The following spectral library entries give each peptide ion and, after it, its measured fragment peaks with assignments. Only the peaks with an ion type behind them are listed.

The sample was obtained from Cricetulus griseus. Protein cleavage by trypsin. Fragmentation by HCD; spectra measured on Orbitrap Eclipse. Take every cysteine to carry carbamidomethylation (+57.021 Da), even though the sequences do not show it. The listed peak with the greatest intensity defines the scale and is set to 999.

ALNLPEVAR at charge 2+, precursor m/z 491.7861
157.13	444	a2
175.12	97	y1
185.13	222	b2
200.14	149	int. LN-CO
227.10	29	int. PE
228.13	106	int. LN
286.16	68	y5 2+
299.17	396	b3
345.23	39	y3
384.26	45	a4
412.25	36	b4
554.29	36	y5-NH3
571.32	999	y5
684.40	145	y6
781.42	54	y7-NH3
798.44	374	y7
Estimated probability: 0.99

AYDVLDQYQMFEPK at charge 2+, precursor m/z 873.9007
187.11	172	int. DV-CO
207.11	384	a2
215.10	92	int. DV
216.10	65	int. DQ-CO
226.15	56	y2-H2O
235.11	290	b2
244.09	45	int. DQ
244.17	459	y2
279.10	144	int. YD
292.13	35	int. QY
328.19	85	int. DVL
350.13	999	b3
355.20	185	y3-H2O
357.18	36	int. LDQ
373.21	106	y3
378.17	49	int. YDV
408.16	39	int. MFE
421.21	182	a4
449.20	157	b4
520.27	89	y4
535.21	43	int. DQYQ
562.29	49	b5
651.32	142	y5
762.34	39	y6-NH3
779.37	124	y6
942.43	190	y7
1053.47	79	y8-NH3
1070.49	172	y8
1168.49	38	y9-NH3
1185.52	487	y9
1298.60	377	y10
1397.68	83	y11
1512.70	88	y12
Estimated probability: 0.99

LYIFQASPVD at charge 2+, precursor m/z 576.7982
120.08	577	immonium F
134.04	482	y1
136.08	778	immonium Y
233.11	164	y2
249.16	598	a2
256.13	148	int. ASP
277.15	673	b2
284.16	126	int. SPV
330.17	999	y3
347.17	172	int. FQA
389.22	168	int. IFQ
390.24	335	b3
417.20	288	y4
736.40	201	b6
805.41	400	b7-H2O
823.42	144	b7
Estimated probability: 0.99